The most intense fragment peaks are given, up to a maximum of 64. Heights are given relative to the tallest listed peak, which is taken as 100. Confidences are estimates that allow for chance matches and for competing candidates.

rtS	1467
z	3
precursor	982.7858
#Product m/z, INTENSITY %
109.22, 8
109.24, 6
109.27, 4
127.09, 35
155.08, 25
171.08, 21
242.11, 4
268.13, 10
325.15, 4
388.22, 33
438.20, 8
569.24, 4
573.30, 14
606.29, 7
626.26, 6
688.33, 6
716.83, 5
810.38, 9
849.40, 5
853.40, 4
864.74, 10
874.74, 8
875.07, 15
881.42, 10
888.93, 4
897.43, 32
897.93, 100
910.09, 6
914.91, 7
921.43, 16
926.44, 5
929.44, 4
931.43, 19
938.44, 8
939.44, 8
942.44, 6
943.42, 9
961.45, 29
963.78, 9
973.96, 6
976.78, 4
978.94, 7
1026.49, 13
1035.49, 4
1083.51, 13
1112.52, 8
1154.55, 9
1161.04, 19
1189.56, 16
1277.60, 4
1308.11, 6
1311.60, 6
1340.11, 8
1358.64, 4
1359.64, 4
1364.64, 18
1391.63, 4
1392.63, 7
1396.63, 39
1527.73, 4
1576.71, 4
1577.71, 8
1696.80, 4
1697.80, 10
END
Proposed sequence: GPP(+15.99)GP(+15.99)MGPPGLAGPP(+15.99)GESGREGSP(+15.99)GAEGSP(+15.99)GR (outside chance, 25%) / GPP(+15.99)GPM(+15.99)GPPGLAGPP(+15.99)GESGREGSP(+15.99)GAEGSP(+15.99)GR (outside chance, 10%) / another sequence or form (favoured, 65%)
Measured neutral mass: 2945.336 Da
What each peak is (first sequence): 716.83 y15 2+; 914.91 y19 2+; 943.42 y20 2+; 978.94 y21 2+; 1035.49 y22 2+; 1112.52 y24 2+; 1161.04 y25 2+; 1189.56 y26 2+; 1311.60 y28 2+; 1340.11 y29 2+; 1396.63 y30 2+; 931.43 y30 3+; 963.78 y31 3+; 155.08 b2; 268.13 b3; 325.15 b4; 438.20 b5; 569.24 b6; 626.26 b7; 127.09 a2; 976.78 p-H2O 3+; 242.11 int. P(+15.99)GA

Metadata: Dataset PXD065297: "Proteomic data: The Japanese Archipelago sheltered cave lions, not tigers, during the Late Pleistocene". The sample: organism: Panthera leo; material: bone; setting: modern museum specimen; extract: ammonium bicarbonate extraction, trypsin digestion. Digestion enzyme: trypsin. Spectra from Orbitrap Exploris 480, fragmentation method HCD.